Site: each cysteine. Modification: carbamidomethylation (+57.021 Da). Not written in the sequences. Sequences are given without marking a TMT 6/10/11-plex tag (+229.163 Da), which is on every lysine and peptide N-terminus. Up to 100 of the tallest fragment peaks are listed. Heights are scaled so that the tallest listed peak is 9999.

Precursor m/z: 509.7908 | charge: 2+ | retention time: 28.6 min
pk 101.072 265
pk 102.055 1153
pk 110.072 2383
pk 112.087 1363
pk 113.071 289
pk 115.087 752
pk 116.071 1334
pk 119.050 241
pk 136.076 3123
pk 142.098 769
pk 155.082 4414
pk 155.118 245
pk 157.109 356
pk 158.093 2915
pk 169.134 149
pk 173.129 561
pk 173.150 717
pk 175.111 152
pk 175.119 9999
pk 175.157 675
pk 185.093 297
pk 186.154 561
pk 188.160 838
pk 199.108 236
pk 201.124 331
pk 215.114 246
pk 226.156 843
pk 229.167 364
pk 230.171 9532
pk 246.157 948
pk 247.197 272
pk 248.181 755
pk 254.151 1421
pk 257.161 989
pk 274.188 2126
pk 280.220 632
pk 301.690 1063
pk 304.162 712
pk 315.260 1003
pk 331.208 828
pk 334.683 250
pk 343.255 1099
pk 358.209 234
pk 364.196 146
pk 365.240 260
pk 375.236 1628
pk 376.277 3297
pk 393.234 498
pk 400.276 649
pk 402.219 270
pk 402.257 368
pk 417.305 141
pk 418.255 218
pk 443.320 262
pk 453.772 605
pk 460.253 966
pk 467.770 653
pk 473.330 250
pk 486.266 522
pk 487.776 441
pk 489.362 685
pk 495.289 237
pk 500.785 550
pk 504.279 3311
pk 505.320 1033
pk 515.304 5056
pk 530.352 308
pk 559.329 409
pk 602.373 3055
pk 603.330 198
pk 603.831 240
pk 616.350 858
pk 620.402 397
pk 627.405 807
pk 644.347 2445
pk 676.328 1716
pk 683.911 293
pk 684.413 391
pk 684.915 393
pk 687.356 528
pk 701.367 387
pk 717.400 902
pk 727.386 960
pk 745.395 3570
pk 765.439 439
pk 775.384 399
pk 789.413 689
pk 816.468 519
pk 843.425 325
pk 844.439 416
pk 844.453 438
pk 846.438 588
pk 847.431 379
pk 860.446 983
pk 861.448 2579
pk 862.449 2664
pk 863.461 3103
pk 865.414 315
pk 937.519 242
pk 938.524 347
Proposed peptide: LGDETVR (0.99)
Chemical formula: C40[13C]4H76N11[15N]O15 | Calculated monoisotopic mass: 1017.5658 Da | Matched intensity: 47% | Backbone bonds with an ion: 6 of 6 | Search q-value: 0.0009 | Protein match: Cell cycle associated protein 1b (CAPRIN1, I3JP30) | Measured neutral mass: 1017.567 Da
Annotated peaks:
175.119,y1
274.188,y2
375.236,y3
504.279,y4
676.328,y6
343.255,b1
400.276,b2
515.304,b3
644.347,b4
745.395,b5
157.109,y1-H2O
158.093,y1-NH3
257.161,y2-NH3
358.209,y3-NH3
486.266,y4-H2O
727.386,b5-H2O
315.260,a1
616.350,a4
717.400,a5
500.785,precursor-H2O^2
102.055,imm(E)
112.087,imm(R-NH3)
230.171,whole tag

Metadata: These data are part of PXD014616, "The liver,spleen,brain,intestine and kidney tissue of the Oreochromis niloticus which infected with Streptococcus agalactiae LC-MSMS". Sample species: Oreochromis niloticus niloticus. The sample: fraction: 5. The protein sample was treated with trypsin for digestion. Fragmentation: HCD; instrument: Q Exactive.